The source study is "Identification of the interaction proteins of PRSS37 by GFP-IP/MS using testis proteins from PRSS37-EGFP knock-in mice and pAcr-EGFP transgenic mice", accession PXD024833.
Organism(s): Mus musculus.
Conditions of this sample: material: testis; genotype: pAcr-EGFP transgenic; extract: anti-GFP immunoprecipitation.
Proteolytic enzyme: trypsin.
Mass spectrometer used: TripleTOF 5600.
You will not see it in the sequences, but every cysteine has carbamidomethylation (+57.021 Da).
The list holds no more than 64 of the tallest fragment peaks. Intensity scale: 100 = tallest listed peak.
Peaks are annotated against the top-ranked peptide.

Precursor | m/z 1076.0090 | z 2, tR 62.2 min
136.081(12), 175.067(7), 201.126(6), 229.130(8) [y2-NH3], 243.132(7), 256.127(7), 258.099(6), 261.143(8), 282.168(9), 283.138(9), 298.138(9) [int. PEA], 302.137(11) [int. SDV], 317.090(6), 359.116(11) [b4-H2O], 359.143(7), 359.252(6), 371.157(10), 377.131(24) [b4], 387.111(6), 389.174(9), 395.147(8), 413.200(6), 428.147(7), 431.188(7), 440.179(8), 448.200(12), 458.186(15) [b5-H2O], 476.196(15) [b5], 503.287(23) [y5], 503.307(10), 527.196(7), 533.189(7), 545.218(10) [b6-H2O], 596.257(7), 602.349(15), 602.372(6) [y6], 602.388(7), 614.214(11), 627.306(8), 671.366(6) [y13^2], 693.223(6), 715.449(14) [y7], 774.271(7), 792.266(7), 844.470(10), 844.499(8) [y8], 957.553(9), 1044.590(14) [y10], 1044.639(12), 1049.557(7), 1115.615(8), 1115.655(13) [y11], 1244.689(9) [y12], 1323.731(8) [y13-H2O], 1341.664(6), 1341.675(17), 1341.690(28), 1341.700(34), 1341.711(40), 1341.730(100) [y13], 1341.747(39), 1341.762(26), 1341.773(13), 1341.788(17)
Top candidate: SSSDVSSCPEASLEIVGSLAR (confidence 0.99)
Molecular formula: C87H147N25O36S | Bonds covered: 10 of 20 | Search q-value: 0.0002 | Neutral mass: 2150.003 Da | Residues whose order the peaks leave open: S1-D4, S6-C8, S12-L13, G17-R21